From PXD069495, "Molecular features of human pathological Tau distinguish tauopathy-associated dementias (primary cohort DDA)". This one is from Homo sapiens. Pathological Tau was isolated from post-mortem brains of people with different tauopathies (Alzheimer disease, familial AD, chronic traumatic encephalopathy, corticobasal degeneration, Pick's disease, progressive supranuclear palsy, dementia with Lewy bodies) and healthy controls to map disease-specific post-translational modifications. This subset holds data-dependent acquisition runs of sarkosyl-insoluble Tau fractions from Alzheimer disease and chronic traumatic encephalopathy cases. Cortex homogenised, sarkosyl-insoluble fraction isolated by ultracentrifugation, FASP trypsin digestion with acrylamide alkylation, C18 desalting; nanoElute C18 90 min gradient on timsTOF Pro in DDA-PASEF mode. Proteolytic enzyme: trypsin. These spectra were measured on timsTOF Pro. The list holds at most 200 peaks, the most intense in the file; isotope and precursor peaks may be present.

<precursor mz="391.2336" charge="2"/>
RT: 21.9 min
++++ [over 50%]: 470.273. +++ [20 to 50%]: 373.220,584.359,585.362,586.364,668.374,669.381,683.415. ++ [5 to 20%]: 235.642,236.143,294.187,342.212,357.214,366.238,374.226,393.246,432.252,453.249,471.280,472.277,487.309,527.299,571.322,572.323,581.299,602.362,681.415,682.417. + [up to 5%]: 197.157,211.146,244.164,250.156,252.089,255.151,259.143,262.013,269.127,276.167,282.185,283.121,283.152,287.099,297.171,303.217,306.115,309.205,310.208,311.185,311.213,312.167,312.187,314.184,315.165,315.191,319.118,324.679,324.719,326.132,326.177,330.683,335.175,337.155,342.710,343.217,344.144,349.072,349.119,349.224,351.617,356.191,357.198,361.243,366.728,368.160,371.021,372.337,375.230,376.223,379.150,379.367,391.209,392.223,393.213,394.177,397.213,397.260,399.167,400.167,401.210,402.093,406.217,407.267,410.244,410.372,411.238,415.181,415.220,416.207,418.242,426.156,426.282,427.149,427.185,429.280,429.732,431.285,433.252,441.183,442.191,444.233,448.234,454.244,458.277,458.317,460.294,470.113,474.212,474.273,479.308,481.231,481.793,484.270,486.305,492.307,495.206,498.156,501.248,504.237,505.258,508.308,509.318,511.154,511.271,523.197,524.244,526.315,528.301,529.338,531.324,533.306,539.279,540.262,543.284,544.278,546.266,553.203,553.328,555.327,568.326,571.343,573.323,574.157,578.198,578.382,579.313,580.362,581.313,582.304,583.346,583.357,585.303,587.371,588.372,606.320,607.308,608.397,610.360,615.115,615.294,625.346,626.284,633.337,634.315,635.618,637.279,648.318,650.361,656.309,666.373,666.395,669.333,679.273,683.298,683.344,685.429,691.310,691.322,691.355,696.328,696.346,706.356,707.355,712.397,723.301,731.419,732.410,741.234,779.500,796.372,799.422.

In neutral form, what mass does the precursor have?
Taking the proton mass 1.00728 off the m/z and then multiplying by 2 gives 780.453 Da.

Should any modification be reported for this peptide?
No, nothing to report.

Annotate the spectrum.
276.167,y2 +TR
373.220,y3 +P
470.273,y4 +P
235.642,y4^2
571.322,y5 +T
668.374,y6 +P
211.146,b2 +LP
259.143,y2-17
356.191,y3-17
453.249,y4-17
650.361,y6-18
326.177,y6-17^2
294.187,b3-18
393.213,int. PTPP
374.226,y3+i
375.230,y3+2i
471.280,y4+i
572.323,y5+i
573.323,y5+2i
669.381,y6+i

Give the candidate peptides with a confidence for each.
LPTPPTR
Assignment confidence: 85%

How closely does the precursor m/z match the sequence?
m/z calculated: 391.2320. Resulting error: +4.2 ppm.